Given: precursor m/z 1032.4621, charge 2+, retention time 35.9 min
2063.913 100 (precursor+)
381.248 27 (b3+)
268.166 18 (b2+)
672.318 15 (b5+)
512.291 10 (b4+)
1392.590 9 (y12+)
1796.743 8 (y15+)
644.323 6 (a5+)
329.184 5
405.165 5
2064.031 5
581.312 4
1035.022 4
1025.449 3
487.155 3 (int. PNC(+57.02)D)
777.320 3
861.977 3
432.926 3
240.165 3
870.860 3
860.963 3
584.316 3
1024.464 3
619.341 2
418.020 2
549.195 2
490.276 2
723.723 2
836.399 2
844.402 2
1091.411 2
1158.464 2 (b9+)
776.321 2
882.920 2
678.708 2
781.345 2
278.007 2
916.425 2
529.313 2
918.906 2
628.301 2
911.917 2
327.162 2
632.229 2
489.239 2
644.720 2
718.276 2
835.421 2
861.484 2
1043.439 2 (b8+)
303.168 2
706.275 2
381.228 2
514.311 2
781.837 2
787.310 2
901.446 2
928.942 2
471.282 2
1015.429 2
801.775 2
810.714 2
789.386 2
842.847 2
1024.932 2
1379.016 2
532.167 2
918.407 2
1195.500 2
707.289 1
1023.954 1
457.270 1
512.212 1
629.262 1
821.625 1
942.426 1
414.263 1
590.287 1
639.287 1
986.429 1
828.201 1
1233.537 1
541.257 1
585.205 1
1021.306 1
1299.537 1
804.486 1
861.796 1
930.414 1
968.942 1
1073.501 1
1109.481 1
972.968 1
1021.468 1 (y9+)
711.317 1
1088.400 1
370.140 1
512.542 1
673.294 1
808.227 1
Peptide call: (+57.02)-PLLMC(+57.02)PNC(+57.02)DASMQSVQR - toss-up, 40% / another sequence or form - toss-up, 60%

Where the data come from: In terms of species, the sample is from Caulobacter vibrioides NA1000. Digestion enzyme: trypsin. The mass spectrometer used for acquisition was timsTOF Pro.